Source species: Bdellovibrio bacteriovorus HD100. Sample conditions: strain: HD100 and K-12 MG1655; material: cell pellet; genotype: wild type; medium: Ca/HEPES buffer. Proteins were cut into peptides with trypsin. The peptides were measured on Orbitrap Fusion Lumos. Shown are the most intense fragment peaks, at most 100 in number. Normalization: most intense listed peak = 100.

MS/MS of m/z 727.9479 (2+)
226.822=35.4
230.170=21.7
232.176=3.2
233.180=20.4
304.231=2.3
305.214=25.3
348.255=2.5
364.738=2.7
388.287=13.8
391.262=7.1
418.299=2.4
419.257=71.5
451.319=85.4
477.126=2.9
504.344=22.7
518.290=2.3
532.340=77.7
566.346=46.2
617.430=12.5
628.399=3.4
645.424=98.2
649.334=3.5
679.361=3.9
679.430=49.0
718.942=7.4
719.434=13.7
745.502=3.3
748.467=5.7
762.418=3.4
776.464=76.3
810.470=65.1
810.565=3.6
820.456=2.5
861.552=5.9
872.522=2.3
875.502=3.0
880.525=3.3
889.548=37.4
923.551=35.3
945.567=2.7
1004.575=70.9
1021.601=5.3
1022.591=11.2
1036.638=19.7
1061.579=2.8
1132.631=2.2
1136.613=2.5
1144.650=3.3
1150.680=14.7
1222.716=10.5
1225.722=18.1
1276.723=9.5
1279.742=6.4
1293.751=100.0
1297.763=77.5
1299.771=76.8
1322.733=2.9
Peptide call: (+304.21)-NLLMLDK(+304.21), probability 0.99
Modifications: a TMTpro tag on the N-terminus and a TMTpro tag on K7
Molecular formula: C53[13C]14H117N11[15N]4O17S
Precursor mass error: -0.8 ppm
Intensity explained: 63%
From protein: Mg2+ and Co2+ transporter (corB, Q6MP82)
Species: Bdellovibrio bacteriovorus
Precursor neutral mass: 1453.881 Da
Order taken from the database: none
Fragment matches:
cleaved tag 305.214
a1 391.262
b1 419.257
y1 451.319
a2 504.344
b2 532.340
y2 566.346
a3 617.430
b3-NH3 628.399
b3 645.424
y3 679.430
precursor-H2O++ 718.942
precursor-NH3++ 719.434
a4 748.467
b4 776.464
y4 810.470
a5 861.552
b5-NH3 872.522
b5 889.548
y5 923.551
b6 1004.575
y6 1036.638